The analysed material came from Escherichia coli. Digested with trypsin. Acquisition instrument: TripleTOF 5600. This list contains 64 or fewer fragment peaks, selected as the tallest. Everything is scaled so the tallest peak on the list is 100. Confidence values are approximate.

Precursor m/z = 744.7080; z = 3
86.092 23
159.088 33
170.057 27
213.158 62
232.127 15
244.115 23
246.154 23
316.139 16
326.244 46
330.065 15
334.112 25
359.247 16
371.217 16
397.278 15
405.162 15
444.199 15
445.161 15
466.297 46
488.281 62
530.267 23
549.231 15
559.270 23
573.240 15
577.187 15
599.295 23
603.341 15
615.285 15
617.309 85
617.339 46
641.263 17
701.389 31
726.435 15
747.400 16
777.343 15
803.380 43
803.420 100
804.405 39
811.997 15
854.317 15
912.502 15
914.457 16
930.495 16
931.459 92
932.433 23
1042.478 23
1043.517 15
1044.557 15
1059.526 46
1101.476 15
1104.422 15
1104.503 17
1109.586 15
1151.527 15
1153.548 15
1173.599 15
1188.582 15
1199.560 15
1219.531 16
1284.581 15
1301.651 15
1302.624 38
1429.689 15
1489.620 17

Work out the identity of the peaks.
y2 (246.154), y3 (359.247), y4 (488.281), y6 (803.420), y7 (931.459), y8 (1059.526), y8²⁺ (530.267), y9 (1188.582), y10 (1302.624), b2 (213.158), b3 (326.244), b4 (397.278), b9 (930.495), b10 (1044.557), b11 (1173.599), b12 (1301.651), b13 (1429.689), y8-NH3 (1042.478), y10-H2O (1284.581), b5-H2O (466.297), b7-H2O (726.435), b9-H2O (912.502), b11-CH4SO (1109.586)

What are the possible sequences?
VLIASIM(ox)GENEQQWEELAR, probability 90%

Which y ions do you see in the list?
y2, y3, y4, y6, y7, y8, y9 and y10.

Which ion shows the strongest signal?
m/z 803.420, ion y6, the last 6 residues (WEELAR), charge 1+.

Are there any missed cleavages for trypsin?
No site was missed.